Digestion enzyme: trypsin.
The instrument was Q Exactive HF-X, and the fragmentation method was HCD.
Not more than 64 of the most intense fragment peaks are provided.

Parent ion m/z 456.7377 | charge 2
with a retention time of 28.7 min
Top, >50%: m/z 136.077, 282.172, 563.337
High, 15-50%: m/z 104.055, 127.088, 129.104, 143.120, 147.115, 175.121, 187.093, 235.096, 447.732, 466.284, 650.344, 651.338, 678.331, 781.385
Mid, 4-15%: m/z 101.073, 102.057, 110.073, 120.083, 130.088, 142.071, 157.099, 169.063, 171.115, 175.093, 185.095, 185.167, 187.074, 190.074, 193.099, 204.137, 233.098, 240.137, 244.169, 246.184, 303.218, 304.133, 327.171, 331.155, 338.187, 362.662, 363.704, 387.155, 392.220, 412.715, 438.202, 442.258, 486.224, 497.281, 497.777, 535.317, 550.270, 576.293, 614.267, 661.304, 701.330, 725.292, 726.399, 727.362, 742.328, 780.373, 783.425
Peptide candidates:
1. EGYPYKR	99%
Calculated monoisotopic mass: 911.4501 Da
Neutral mass: 911.461 Da
Residues the ladder does not order: none
Fragment annotation: {"102.057": "a1", "136.077": "Y immonium", "169.063": "b2-H2O", "175.121": "y1", "187.074": "b2", "282.172": "y4++", "303.218": "y2", "363.704": "y5++", "392.220": "y6++", "447.732": "parent-H2O++", "466.284": "y3", "563.337": "y4", "726.399": "y5", "783.425": "y6"}